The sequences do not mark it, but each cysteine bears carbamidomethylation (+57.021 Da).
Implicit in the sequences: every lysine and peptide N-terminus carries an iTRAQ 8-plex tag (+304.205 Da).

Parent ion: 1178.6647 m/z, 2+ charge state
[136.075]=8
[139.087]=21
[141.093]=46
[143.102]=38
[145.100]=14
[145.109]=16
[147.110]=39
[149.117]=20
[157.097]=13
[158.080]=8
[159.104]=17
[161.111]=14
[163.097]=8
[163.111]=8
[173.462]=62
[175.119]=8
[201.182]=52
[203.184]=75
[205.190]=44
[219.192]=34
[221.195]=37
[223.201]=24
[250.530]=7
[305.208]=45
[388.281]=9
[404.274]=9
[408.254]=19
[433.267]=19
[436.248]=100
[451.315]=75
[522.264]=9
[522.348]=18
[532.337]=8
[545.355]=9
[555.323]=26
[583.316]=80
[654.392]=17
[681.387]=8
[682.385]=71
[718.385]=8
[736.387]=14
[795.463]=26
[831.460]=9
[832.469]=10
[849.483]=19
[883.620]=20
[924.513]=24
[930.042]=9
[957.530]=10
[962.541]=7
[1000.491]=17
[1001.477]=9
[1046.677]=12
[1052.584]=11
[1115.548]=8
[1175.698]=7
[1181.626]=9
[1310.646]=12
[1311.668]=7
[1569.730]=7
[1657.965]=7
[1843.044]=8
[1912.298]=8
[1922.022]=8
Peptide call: MFVLEQEEYKK
Chance of being right: 0.99
Mods: only the fixed ones | Monoisotopic mass: 2355.3276 Da | Cleavages seen: 10 of 10
Matched peaks: 136.075 [immonium Y]; 408.254 [a1]; 436.248 [b1]; 451.315 [y1]; 555.323 [a2]; 583.316 [b2]; 654.392 [a3]; 682.385 [b3]; 795.463 [b4]; 883.620 [y2]; 924.513 [b5]; 1046.677 [y3]; 1052.584 [b6]; 1175.698 [y4]; 1181.626 [b7]; 1310.646 [b8]

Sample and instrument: The sample was obtained from Sus scrofa domesticus. Sample conditions: run type: fraction series; strain: Duroc x Landrace x Large White crossbred; material: longissimus dorsi skeletal muscle; multiplexed diets: control (1.31% lysine), lysine deficiency (0.83% lysine), lysine rescue, pooled reference; fraction: 12. Peptides were generated by digestion with trypsin. Instrument: Orbitrap Fusion; fragmentation: HCD.